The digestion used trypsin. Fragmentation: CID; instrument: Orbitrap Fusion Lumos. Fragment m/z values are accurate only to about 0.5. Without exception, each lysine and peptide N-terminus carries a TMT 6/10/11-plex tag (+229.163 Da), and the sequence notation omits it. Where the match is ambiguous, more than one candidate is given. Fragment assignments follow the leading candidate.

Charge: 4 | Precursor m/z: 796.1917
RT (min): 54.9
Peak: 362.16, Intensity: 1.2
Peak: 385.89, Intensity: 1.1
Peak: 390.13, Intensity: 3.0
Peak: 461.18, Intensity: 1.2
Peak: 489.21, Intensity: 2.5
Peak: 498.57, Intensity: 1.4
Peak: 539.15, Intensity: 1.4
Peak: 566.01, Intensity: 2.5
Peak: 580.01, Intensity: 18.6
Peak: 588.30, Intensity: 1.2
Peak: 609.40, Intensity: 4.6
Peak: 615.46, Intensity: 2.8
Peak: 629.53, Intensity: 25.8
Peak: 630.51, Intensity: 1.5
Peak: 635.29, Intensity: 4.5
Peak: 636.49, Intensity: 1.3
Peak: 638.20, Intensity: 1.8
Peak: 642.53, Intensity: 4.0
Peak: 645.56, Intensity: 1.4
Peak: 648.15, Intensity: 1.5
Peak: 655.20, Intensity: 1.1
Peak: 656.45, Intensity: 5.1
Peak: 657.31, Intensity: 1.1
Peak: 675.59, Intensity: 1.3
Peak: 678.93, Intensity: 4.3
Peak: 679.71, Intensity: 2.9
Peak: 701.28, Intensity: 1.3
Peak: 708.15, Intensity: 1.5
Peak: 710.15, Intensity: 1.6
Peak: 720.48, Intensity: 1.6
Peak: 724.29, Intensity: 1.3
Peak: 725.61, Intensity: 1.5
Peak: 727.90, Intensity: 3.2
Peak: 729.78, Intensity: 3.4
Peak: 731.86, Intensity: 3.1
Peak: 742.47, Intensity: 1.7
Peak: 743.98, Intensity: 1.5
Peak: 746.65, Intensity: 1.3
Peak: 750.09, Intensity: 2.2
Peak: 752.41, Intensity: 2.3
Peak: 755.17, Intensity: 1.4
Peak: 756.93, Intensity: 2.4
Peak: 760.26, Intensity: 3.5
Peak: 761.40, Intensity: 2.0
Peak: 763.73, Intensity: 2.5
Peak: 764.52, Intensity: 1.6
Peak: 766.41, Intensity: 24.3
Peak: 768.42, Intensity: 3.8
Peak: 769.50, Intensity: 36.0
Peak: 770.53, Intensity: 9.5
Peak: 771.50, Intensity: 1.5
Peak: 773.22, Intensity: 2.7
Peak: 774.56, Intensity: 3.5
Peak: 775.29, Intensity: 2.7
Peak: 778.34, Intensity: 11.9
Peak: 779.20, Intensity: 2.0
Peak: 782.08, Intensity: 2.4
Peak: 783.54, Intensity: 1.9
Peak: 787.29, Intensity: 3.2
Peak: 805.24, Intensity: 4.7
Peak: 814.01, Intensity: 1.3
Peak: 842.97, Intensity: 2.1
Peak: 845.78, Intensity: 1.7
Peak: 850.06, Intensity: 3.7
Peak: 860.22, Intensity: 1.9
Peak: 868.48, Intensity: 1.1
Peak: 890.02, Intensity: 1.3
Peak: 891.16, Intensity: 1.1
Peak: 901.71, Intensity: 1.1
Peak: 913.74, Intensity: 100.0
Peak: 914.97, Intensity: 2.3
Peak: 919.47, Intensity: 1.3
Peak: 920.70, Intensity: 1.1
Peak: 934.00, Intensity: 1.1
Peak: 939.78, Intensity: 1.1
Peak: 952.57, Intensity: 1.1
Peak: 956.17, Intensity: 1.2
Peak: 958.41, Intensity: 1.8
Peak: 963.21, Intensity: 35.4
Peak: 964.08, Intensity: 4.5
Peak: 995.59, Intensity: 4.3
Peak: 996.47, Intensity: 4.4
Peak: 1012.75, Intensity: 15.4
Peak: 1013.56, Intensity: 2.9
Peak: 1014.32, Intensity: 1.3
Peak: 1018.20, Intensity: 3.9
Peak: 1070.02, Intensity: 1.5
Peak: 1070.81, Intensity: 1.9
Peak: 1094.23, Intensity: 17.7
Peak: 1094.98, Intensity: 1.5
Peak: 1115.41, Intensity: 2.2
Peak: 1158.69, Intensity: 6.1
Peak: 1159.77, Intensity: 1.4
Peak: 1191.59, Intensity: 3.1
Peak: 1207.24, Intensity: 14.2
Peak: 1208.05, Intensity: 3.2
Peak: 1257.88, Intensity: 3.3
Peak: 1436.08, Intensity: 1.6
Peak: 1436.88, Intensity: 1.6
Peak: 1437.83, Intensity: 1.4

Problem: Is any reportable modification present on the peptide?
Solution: Modifications to report: none.

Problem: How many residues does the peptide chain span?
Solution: Residues: 25.

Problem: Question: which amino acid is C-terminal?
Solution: R, arginine.

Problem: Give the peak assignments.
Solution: 913.74 y15^2; 769.50 b5; 963.21 y16^2; 629.53 b9^2; 580.01 b8^2; 1094.23 y18^2; 1012.75 y17^2; 1207.24 y20^2; 770.53 b5 M+1; 1158.69 b8; 656.45 b4; 635.29 y5; 995.59 b7; 1257.88 b9; 1159.77 b8 M+1; 657.31 b4 M+1

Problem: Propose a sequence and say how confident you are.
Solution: LLSLLPEYVVPYMIHLLAHDPDFTR (prob. 99%)

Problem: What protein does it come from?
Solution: Sister chromatid cohesion protein PDS5 homolog A (PDS5A, Q29RF7), residues 993 to 1017.

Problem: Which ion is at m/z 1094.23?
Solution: mz=1094.23; ion=y18^2; description=the last 18 residues (YVVPYMIHLLAHDPDFTR), charge 2+

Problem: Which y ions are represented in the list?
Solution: y5, y15, y16, y17, y18 and y20.

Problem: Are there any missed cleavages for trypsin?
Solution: No site was missed.